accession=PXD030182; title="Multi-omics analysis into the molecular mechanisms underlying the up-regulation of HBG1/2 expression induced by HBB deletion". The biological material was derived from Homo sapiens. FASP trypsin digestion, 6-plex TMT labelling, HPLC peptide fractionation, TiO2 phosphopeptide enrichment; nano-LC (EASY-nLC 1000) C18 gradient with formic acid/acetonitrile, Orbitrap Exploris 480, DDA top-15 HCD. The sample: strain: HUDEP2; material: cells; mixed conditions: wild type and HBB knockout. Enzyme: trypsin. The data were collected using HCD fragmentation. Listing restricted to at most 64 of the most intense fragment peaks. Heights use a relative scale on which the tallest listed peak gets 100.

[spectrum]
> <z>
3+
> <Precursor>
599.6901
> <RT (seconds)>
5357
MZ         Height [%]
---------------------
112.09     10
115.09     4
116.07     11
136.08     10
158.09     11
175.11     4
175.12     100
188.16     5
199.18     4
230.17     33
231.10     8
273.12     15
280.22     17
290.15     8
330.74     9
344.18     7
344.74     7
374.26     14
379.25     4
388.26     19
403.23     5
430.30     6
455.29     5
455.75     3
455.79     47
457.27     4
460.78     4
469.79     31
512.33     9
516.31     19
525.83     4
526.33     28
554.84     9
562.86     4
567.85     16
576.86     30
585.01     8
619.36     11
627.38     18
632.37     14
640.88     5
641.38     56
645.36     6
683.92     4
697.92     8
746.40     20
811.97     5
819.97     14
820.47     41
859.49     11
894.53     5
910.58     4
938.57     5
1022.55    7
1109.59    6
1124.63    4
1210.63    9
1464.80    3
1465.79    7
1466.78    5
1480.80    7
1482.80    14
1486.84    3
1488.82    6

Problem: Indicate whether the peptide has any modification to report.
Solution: Yes. What should be reported: a TMT 6/10/11-plex tag on the N-terminus and a TMT 6/10/11-plex tag on K1.

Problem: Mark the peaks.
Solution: 175.12 y1 +R; 290.15 y2 +D; 403.23 y3 +I; 516.31 y4 +L; 645.36 y5 +E; 746.40 y6 +T; 859.49 y7 +L; 1022.55 y8 +Y; 1109.59 y9 +S; 1210.63 y10 +T; 344.74 b2²⁺ +(+229.16)-K(+229.16)T; 388.26 b3²⁺ +S; 938.57 b4 +Y; 469.79 b4²⁺; 526.33 b5²⁺ +L; 576.86 b6²⁺ +T; 641.38 b7²⁺ +E; 697.92 b8²⁺ +L; 811.97 b10²⁺ +ID; 158.09 y1-NH3; 273.12 y2-NH3; 379.25 b3-H2O²⁺; 460.78 b4-H2O²⁺; 567.85 b6-H2O²⁺; 632.37 b7-H2O²⁺; 910.58 a4; 231.10 TE internal; 344.18 LTE internal; 457.27 LTEL internal; 112.09 imm(R-NH3); 136.08 imm(Y); 230.17 intact tag

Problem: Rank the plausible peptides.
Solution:
#1 (+229.16)-K(+229.16)TSYLTELIDR [confident, 99%]

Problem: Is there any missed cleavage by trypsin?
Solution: 1 in total, after K1.

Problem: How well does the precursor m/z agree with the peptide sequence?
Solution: Computed m/z 599.6889, giving +2.0 ppm error.